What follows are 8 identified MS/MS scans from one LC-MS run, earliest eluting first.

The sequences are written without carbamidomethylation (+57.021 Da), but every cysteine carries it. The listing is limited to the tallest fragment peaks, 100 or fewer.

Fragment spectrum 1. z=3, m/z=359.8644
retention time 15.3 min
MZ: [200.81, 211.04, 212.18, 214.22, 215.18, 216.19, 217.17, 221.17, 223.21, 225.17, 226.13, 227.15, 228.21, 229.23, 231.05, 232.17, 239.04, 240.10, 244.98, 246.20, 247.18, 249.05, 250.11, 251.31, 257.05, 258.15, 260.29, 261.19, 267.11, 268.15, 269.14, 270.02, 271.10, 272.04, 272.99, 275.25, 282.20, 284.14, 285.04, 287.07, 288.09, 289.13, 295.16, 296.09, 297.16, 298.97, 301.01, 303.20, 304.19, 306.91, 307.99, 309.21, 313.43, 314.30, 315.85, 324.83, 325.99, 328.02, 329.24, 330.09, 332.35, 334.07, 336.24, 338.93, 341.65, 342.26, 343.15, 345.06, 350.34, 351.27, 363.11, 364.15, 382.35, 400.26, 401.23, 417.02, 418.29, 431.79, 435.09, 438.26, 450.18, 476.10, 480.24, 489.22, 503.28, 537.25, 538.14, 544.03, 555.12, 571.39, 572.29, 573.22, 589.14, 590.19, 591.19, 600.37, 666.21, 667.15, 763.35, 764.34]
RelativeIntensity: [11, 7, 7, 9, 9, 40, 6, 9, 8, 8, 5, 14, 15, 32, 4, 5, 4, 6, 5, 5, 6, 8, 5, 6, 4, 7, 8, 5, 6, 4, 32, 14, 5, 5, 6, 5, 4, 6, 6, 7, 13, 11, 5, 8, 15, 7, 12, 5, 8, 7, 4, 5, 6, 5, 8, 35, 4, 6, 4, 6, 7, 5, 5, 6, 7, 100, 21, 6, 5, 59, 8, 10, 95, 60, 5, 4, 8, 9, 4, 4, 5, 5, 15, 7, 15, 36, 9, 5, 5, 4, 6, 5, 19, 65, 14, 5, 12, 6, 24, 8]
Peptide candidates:
* TNVPEHPKR: 99%
Precursor mass error: -1.2 ppm; Bond coverage: 6 of 8; Residues the ladder does not order: T1-N2, K8-R9
Annotated peaks:
y2: 303.20
y3: 400.26
y3^2+: 200.81
y4: 537.25
y4^2+: 269.14
y5: 666.21
y6: 763.35
y6^2+: 382.35
y7^2+: 431.79
b2: 216.19
b3-18: 297.16
a3: 287.07
y3 isotope: 401.23
y4 isotope: 538.14
y5 isotope: 667.15
y6 isotope: 764.34

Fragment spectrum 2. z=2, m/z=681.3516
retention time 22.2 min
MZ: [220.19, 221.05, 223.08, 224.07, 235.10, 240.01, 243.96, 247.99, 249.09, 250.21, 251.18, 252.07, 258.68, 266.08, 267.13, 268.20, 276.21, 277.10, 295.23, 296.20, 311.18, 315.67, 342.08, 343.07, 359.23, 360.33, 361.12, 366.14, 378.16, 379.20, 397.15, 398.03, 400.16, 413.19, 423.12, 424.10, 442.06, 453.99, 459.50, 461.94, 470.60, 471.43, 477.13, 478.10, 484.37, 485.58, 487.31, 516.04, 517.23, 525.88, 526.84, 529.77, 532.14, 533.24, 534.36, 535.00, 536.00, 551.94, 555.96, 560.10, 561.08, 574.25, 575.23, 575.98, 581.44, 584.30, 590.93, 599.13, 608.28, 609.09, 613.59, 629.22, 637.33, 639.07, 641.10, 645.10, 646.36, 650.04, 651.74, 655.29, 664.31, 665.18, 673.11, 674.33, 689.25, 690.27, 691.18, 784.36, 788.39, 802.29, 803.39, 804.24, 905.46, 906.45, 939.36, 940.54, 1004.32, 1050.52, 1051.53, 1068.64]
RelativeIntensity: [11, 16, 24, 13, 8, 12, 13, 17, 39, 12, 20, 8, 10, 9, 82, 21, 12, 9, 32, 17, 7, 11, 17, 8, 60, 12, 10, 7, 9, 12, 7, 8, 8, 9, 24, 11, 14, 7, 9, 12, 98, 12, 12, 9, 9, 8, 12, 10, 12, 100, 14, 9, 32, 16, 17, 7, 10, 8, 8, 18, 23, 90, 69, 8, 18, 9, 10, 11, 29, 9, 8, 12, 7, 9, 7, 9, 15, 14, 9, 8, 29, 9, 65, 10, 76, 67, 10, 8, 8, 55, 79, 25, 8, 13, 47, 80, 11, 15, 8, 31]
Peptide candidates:
* FFQHIDSKPSR: 99%
Precursor mass error: -0.1 ppm; Bond coverage: 7 of 10; Residues the ladder does not order: P9-R11
Annotated peaks:
y3: 359.23
y4: 487.31
y5: 574.25
y6: 689.25
y7: 802.29
y8: 939.36
y8^2+: 470.60
y9^2+: 534.36
b2: 295.23
b3: 423.12
b4: 560.10
b6: 788.39
y3-17: 342.08
y7-18: 784.36
b5-18: 655.29
a2: 267.13
a4: 532.14
y3 isotope: 360.33

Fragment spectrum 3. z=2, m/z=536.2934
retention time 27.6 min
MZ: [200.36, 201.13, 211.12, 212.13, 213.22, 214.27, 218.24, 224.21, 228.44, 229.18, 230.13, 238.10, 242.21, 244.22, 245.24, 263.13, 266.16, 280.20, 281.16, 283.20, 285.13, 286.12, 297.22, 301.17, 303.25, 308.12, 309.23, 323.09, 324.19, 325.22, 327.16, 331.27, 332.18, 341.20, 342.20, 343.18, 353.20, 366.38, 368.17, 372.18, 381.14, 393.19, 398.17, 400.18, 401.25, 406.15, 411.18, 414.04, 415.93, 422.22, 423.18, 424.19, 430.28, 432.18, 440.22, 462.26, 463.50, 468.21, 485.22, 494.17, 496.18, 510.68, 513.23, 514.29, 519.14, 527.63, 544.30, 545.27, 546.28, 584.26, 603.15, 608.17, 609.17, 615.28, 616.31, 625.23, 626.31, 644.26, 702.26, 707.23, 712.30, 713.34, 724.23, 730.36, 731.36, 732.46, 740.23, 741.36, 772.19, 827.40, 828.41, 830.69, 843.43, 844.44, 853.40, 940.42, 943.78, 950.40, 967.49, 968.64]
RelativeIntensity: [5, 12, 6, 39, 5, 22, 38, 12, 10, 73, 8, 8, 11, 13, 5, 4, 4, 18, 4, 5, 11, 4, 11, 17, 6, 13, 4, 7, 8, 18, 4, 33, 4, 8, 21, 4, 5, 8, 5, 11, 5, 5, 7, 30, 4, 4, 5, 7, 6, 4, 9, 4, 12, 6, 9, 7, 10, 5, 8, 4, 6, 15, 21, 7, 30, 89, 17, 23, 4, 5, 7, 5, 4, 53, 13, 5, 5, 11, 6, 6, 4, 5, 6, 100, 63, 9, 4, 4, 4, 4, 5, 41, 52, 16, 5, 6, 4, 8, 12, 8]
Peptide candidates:
* NNLDANVIAK: 99%
Precursor mass error: +0.2 ppm; Bond coverage: 7 of 9; Residues the ladder does not order: A9-K10
Annotated peaks:
y2: 218.24
y3: 331.27
y4: 430.28
y5: 544.30
y6: 615.28
y6^2+: 308.12
y7: 730.36
y8: 843.43
b2: 229.18
b3: 342.20
b7: 741.36
y7-18: 712.30
b2-18: 211.12
b2-17: 212.13
b3-18: 324.19
b3-17: 325.22
b4-17: 440.22
b6-17: 625.23
b7-17: 724.23
a2 or y2-17: 201.13
p-18^2+: 527.63
y6 isotope: 616.31
y8 isotope: 844.44

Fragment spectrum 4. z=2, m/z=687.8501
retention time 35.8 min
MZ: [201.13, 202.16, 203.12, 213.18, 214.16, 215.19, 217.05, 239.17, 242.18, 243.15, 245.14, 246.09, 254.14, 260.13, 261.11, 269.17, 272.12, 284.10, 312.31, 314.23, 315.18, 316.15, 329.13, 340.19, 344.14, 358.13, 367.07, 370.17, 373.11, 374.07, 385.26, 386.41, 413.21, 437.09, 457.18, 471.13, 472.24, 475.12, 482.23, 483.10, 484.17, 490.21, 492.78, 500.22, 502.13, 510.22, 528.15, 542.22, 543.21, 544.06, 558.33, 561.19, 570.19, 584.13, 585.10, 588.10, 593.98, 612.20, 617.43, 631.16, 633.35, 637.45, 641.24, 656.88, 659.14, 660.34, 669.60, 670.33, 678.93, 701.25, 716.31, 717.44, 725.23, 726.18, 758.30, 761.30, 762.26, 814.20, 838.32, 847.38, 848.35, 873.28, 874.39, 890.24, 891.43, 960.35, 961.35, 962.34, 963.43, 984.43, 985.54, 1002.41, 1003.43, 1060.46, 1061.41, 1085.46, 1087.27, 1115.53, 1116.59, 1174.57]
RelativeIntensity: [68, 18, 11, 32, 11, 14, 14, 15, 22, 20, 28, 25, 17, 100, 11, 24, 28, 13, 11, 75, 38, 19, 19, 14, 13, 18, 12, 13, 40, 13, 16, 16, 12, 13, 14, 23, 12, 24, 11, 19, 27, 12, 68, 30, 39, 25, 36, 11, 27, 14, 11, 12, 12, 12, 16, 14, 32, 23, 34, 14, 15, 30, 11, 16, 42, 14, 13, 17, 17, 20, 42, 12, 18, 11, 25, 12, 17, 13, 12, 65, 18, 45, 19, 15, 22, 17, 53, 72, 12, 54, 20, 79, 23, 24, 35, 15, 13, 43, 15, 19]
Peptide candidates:
* TSTTHMVDEILK: 99%
Precursor mass error: -0.3 ppm; Bond coverage: 10 of 11; Residues the ladder does not order: L11-K12
Annotated peaks:
y2: 260.13
y4: 502.13
y5: 617.43
y6: 716.31
y7: 847.38
y8: 984.43
y8^2+: 492.78
y9: 1085.46
y9^2+: 543.21
y10^2+: 593.98
y11^2+: 637.45
b5: 528.15
b6: 659.14
b7: 758.30
b8: 873.28
b9: 1002.41
b10: 1115.53
b3-18: 272.12
b5-18: 510.22
a5: 500.22
y3 or b4-18: 373.11
p-18^2+: 678.93
b6 isotope: 660.34
y6 isotope: 717.44
y7 isotope: 848.35
b8 isotope: 874.39
y8 isotope: 985.54
b9 isotope: 1003.43
b10 isotope: 1116.59

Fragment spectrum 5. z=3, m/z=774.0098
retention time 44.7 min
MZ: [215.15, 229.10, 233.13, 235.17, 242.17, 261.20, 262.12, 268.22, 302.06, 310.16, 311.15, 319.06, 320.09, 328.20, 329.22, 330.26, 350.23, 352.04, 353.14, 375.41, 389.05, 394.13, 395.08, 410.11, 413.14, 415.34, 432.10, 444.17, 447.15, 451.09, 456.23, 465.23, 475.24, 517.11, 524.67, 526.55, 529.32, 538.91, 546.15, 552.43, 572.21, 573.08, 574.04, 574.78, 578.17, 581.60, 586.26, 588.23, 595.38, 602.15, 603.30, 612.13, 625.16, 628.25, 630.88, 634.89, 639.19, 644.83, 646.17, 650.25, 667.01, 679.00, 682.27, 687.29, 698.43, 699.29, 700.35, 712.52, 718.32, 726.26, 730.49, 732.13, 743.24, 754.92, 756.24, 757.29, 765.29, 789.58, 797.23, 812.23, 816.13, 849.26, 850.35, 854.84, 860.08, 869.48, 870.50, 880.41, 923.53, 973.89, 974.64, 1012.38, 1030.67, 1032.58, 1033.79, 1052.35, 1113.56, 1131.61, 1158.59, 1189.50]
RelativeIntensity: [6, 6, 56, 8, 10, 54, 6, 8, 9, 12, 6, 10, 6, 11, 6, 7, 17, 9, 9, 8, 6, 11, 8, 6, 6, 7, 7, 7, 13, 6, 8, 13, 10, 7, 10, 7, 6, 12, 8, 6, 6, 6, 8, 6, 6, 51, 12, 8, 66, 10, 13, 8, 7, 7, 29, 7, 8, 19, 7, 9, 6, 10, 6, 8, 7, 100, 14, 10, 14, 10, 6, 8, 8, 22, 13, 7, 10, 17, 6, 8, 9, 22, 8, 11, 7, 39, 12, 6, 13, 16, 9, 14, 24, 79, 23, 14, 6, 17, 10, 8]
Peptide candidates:
* GMIQSLDDPYSTYMDQEQAK: 90%
Precursor mass error: +1.7 ppm; Bond coverage: 9 of 19; Residues the ladder does not order: G1-I3, Q4-S5, L6-P9, Y10-S11, E17-K20
Annotated peaks:
y4: 475.24
y5: 603.30
y6: 718.32
y7: 849.26
y8: 1012.38
y9: 1113.56
y11^2+: 682.27
b3: 302.06
b5: 517.11
b16^2+: 923.53
y3-18: 328.20
y5-17: 586.26
b4-17: 413.14
b11-18: 1189.50
b11-18^2+: 595.38

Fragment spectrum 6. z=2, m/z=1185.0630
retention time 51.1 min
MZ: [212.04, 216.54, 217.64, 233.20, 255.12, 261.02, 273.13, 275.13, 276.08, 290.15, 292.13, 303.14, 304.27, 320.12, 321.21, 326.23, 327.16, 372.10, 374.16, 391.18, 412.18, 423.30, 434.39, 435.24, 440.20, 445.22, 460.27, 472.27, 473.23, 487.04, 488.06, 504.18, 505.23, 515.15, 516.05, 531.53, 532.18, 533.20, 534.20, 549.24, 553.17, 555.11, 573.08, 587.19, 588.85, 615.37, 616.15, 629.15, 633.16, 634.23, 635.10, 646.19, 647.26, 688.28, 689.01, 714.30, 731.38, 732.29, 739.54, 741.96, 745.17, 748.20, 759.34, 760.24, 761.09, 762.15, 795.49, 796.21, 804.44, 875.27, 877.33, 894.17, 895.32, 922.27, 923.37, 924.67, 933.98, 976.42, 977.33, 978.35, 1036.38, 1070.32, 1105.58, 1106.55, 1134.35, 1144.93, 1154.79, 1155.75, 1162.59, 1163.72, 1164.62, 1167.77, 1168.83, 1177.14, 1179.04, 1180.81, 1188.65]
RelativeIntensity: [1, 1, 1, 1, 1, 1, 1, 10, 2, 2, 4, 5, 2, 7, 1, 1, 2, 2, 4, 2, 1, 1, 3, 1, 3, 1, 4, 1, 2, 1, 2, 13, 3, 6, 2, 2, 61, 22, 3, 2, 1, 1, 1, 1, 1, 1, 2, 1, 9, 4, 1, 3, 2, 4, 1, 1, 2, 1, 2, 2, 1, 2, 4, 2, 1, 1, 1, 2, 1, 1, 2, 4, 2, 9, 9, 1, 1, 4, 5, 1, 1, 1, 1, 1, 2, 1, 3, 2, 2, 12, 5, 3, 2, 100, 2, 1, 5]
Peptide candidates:
* RYPDNIYPNMETLEELTDR: 99%
Precursor mass error: +4.6 ppm; Bond coverage: 9 of 18; Residues the ladder does not order: R1-Y2, P3-D4, P8-E11, T12-E14, T17-R19
Annotated peaks:
y3: 391.18
y4: 504.18
y5: 633.16
y8: 976.42
b2: 320.12
b4: 532.18
b5: 646.19
b6: 759.34
b7: 922.27
y3-17: 374.16
b2-17: 303.14
b4-17: 515.15
a2: 292.13
a6: 731.38
y4 isotope: 505.23
b4-17 isotope: 516.05
b4 isotope: 533.20
y5 isotope: 634.23
b6 isotope: 760.24

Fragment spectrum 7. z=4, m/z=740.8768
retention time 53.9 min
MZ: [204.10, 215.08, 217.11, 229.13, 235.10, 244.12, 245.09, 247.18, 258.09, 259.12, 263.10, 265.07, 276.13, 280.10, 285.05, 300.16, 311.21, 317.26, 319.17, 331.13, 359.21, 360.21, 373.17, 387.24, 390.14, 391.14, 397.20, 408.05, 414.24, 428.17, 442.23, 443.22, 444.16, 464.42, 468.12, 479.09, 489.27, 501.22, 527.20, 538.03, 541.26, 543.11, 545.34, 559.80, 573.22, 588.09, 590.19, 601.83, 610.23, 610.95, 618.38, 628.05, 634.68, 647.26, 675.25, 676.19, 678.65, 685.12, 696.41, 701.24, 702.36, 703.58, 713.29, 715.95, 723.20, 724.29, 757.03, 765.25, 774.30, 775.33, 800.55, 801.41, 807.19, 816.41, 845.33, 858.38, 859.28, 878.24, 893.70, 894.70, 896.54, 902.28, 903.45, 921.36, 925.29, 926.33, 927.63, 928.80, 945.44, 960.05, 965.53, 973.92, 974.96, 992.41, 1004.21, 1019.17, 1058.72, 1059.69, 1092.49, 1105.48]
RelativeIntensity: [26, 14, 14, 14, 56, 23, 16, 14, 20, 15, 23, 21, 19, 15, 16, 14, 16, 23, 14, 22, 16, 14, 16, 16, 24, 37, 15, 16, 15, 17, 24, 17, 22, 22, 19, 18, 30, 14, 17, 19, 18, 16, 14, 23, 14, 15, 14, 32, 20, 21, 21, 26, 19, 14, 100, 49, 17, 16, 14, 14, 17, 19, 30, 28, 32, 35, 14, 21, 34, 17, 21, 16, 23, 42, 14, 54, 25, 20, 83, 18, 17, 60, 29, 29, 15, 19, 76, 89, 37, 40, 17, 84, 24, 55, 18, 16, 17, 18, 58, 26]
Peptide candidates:
* GLLGHSDADVLLHTVADACLGAVGEGDIGK: 99%
Precursor mass error: +2.4 ppm; Bond coverage: 12 of 29; Residues the ladder does not order: G1-A8, D9-A16, A18-C19, G26-D27, G29-K30
Annotated peaks:
y2: 204.10
y3: 317.26
y5: 489.27
y6: 618.38
y7: 675.25
y8: 774.30
y9: 845.33
y10: 902.28
y22^2+: 1105.48
b16^2+: 800.55
b17^2+: 858.38
b19^2+: 973.92
b21^2+: 1058.72
y3-17: 300.16
y7 isotope: 676.19
y8 isotope: 775.33
y10 isotope: 903.45

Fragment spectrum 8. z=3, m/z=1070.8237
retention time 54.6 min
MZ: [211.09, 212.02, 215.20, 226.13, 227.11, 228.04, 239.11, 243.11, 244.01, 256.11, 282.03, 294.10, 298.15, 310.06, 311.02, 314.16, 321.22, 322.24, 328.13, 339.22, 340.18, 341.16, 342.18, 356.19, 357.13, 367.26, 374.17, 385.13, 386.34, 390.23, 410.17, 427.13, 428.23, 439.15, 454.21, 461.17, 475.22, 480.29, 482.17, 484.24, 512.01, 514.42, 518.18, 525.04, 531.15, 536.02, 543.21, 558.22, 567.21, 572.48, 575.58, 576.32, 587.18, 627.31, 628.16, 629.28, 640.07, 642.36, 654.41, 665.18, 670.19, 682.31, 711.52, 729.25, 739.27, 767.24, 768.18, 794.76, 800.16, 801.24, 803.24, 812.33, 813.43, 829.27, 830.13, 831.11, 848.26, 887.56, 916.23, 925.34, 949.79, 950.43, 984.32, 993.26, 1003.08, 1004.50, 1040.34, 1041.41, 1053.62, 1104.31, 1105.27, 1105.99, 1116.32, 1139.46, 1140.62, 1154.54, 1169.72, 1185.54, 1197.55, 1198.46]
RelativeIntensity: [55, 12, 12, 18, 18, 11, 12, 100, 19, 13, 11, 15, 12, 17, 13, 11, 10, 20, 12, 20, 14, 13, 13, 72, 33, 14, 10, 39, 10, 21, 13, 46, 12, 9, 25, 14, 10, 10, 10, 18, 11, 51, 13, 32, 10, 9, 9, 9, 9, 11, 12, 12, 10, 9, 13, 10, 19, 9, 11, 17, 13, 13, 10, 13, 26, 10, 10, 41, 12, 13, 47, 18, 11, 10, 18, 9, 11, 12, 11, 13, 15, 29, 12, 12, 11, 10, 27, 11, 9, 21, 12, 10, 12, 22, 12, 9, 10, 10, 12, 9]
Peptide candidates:
* NQIAPGTEGGFTTYWPTGEVTSIYDACM[Oxidation]K: 99%
Precursor mass error: +5.3 ppm; Bond coverage: 15 of 28; Residues the ladder does not order: N1-Q2, P5-T7, E8-G10, F11-Y14, P16-E19, T21-S22, M28-K29
Annotated peaks:
y2: 294.10
y3: 454.21
y4: 525.04
y5: 640.07
y6: 803.24
y7: 916.23
y9: 1104.31
y14^2+: 794.76
y15^2+: 887.56
b2: 243.11
b3: 356.19
b4: 427.13
b7: 682.31
b10: 925.34
b15^2+: 812.33
b19^2+: 1004.50
b4-17: 410.17
a3: 328.13
b4 isotope: 428.23
y9 isotope: 1105.27

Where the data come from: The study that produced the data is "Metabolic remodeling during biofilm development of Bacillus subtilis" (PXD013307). Origin (species): Bacillus subtilis subsp. subtilis NCIB 3610 = ATCC 6051 = DSM 10. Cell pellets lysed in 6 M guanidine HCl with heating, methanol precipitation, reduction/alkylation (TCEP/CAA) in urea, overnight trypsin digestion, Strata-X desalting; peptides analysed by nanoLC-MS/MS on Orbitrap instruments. The sample: strain: NCIB 3610; material: pellicle biofilm cells; time: 28 h. Enzyme: trypsin. Frag. method: HCD. Fragment masses are of low resolution, good to about 0.5 m/z.